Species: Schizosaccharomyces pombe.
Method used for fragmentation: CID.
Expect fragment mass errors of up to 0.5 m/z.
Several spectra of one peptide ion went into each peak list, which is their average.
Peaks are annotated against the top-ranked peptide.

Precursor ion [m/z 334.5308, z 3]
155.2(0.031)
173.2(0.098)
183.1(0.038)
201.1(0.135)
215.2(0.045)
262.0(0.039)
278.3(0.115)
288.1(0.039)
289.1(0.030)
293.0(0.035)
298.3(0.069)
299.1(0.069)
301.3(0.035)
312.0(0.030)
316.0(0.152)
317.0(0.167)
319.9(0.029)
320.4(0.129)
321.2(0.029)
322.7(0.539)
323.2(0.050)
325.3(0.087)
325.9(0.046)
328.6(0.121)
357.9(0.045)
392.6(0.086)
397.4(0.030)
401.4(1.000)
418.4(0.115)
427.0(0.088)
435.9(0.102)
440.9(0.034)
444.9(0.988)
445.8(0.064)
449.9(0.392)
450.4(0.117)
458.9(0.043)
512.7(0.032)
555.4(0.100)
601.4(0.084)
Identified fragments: 601.4 = y5 | 301.3 = y5++ | 357.9 = y6++ | 444.9 = y8++ | 288.1 = b3 | 298.3 = b6++ | 435.9 = y8-H2O++ | 183.1 = b2-H2O | 173.2 = a2 | 201.1 = b2 or b4++ | 401.4 = y7++ or b4 | 328.6 = precursor-H2O+++
Putative peptide: LSSLGHFLK (confidence 95%)
Modifications: none | Bond coverage: 4 of 8